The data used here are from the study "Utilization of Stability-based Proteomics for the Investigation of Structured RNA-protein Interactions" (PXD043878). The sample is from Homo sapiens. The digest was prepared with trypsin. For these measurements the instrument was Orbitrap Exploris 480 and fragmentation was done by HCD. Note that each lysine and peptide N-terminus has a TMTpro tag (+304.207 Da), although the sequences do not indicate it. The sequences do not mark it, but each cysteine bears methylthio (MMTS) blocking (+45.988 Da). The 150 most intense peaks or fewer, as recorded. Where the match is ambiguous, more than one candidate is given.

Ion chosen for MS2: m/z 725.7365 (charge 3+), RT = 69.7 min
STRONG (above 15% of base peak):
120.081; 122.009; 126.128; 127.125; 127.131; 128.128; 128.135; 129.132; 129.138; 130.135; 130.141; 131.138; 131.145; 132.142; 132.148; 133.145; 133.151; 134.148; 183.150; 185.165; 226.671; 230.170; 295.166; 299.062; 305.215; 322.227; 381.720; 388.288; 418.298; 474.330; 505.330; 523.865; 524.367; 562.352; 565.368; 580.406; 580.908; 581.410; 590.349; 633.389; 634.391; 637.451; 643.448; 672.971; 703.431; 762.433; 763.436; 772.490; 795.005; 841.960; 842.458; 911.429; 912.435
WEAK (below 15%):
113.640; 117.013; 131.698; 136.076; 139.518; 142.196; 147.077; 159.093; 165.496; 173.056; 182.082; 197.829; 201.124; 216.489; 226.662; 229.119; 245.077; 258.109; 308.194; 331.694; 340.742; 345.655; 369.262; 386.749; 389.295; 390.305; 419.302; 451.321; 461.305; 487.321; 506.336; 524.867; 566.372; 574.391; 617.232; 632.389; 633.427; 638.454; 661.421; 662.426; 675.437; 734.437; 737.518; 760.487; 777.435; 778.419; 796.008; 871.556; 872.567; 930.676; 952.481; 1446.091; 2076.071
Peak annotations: y1 +Y 182.082, y2 +L 295.166, b1 +L 418.298, b2 +S 505.330, b3 +Q 633.389, b4 +E 762.433, b5 +C 911.429, b8²⁺ +PIK 777.435, b9²⁺ +E 841.960, b2-H2O 487.321, a1 390.305, a4 734.437, internal-PIK 643.448, internal-KEV 661.421, internal-IKE 675.437, internal-KEVV 760.487, internal-PIKE 772.490, internal-PIKEV 871.556, imm Y 136.076, tag ion 305.215, reporter 126.128, reporter 127.125, reporter 127.131, reporter 128.128, reporter 128.135, reporter 129.132, reporter 129.138, reporter 130.135, reporter 130.141, reporter 131.138, reporter 131.145, reporter 132.142, reporter 132.148, reporter 133.145, reporter 133.151, reporter 134.148, b1 iso1 419.302, b2 iso1 506.336, b3 iso1 634.391, b4 iso1 763.436, b9²⁺ iso1 842.458, b5 iso1 912.435
Peptide: LSQECPIKEVVLY (confidence 0.99)
Molecular formula: C86[13C]14H165N17[15N]4O27S2; Error: -4.6 ppm; Matched intensity: 59%; Bond coverage: 9 of 12; Protein: eIF5-mimic protein 1 (BZW2, Q9Y6E2); Species: Homo sapiens; Measured neutral mass: 2174.188 Da; Specificity: one end was not made by the enzyme